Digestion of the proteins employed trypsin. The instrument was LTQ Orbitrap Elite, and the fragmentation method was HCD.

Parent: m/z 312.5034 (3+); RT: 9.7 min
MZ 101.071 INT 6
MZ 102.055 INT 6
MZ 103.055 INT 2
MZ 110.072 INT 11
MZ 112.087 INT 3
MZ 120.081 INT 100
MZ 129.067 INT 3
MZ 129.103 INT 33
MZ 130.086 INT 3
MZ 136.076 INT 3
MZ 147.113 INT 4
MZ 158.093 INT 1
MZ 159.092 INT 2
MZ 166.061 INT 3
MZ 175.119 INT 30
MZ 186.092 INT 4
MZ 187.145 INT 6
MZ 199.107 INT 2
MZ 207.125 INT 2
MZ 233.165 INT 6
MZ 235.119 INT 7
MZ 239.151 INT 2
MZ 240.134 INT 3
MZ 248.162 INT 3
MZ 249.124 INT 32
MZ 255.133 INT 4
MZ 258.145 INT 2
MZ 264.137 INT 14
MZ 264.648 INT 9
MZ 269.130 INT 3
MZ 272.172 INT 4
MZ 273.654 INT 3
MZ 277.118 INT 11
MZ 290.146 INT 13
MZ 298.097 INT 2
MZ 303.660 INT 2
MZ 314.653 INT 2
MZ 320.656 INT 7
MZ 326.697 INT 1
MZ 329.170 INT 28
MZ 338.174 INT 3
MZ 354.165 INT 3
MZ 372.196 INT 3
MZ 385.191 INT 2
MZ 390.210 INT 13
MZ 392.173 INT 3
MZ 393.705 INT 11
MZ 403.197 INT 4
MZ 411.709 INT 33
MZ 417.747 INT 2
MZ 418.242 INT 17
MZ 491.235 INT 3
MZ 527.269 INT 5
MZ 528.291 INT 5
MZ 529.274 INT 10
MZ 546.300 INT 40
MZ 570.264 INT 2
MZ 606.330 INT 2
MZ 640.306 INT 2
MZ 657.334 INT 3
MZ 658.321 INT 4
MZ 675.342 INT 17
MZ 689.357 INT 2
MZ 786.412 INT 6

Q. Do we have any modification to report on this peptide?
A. The answer is no.

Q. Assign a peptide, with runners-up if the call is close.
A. IFEQKDR, high, 99%

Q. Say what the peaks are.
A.
immonium Q 101.07
immonium E 102.06
immonium R-NH3 112.09
immonium F 120.08
y1-NH3+ 158.09
y1+ 175.12
a2+ 233.17
internal-FE-CO 249.12
y4-H2O++ 264.65
y4++ 273.65
internal-FE 277.12
y2+ 290.15
y5-H2O++ 329.17
y5++ 338.17
b3-H2O+ 372.20
y6-NH3++ 403.20
y6++ 411.71
y3+ 418.24
y4-H2O+ 528.29
y4-NH3+ 529.27
y4+ 546.30
y5-H2O+ 657.33
y5-NH3+ 658.32
y5+ 675.34

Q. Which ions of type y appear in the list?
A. y1, y2, y3, y4, y5 and y6.